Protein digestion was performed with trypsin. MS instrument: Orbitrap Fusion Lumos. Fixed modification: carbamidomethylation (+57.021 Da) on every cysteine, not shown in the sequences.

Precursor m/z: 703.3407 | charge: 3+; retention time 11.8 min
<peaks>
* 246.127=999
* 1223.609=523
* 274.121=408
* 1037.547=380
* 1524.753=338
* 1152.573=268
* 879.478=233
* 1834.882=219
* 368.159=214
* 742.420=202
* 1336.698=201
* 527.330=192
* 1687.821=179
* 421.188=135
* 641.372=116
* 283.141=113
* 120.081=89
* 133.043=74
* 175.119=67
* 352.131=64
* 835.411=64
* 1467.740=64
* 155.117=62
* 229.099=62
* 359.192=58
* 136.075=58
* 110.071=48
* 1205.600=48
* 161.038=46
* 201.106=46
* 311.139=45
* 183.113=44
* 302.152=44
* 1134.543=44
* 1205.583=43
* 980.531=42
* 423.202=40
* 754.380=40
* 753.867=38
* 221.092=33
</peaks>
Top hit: CIFYGMIADGTHTNPAALR
Conf.: confident, 99%
Calculated mass: 2106.9979 Da | Mass error: +1.1 ppm | Order not fixed by the main ion series: C1-I2, P15-L18
Explained peaks: imm H (110.071), imm F (120.081), a(1) (133.043), imm Y (136.075), y(1) (175.119), int YG (221.092), a(2) (246.127), b(2) (274.121), int NPA (283.141), int GMI (302.152), int FY (311.139), int YGM (352.131), int FYG (368.159), b(3) (421.188), y(5) (527.330), y(6) (641.372), y(7) (742.420), y(16)-H2O++ (835.411), y(8) (879.478), y(9) (980.531), y(10) (1037.547), y(11) (1152.573), y(12)-H2O (1205.600), y(12) (1223.609), y(13) (1336.698), y(14) (1467.740), y(15) (1524.753), y(16) (1687.821), y(17) (1834.882)